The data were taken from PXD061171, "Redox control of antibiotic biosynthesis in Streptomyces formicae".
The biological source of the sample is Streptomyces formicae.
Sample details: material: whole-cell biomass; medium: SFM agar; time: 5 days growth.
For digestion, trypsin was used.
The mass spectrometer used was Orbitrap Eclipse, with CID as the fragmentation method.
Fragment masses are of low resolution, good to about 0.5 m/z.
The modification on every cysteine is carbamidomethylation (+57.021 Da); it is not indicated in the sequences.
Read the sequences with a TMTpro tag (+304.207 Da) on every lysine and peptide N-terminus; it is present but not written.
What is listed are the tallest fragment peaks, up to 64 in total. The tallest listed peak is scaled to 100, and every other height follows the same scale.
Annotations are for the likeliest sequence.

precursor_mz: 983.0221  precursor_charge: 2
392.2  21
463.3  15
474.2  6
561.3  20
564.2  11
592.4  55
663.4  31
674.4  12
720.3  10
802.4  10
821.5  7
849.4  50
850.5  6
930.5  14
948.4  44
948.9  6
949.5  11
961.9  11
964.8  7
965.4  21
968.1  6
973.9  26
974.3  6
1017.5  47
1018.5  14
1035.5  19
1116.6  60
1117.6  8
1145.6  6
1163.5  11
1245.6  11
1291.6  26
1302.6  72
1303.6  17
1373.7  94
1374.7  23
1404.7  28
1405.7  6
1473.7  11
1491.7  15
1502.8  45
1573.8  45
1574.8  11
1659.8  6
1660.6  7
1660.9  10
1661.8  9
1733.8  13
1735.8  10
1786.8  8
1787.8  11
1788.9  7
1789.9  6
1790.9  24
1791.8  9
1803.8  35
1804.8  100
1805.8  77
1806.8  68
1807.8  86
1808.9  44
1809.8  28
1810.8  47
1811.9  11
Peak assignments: {"y3": 474.2, "y4": 561.3, "y5": 674.4, "y6": 802.4, "y7": 930.5, "y8": 1017.5, "y9": 1116.6, "y10": 1245.6, "y11": 1302.6, "y12": 1373.7, "y13": 1502.8, "y14": 1573.8, "b1": 392.2, "b2": 463.3, "b3": 592.4, "b4": 663.4, "b5": 720.3, "b6": 849.4, "b7": 948.4, "b8": 1035.5, "b9": 1163.5, "b10": 1291.6, "b11": 1404.7, "b12": 1491.7, "b14": 1790.9, "b9-H2O": 1145.6, "b12-H2O": 1473.7, "b13-H2O": 1659.8, "a3": 564.2, "a6": 821.5, "parent-H2O^2+": 973.9, "b6 13C": 850.5, "y8 13C": 1018.5, "y9 13C": 1117.6, "y11 13C": 1303.6, "y12 13C": 1374.7, "b11 13C": 1405.7, "y14 13C": 1574.8, "b14 13C": 1791.8}
Peptide: SAEAGEVSQQLSWIR
Confidence in the match: very strong
Elemental formula: C79[13C]7H138N22[15N]2O28
Calculated mass: 1964.0288 Da
Explained intensity: 60%
Cleavages seen: 13 of 14
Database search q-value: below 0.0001
Source protein: N-formylglutamate deformylase (KY5_5109, A0A291QF31)
Position in protein: 225-239
Order taken from the database: W13-I14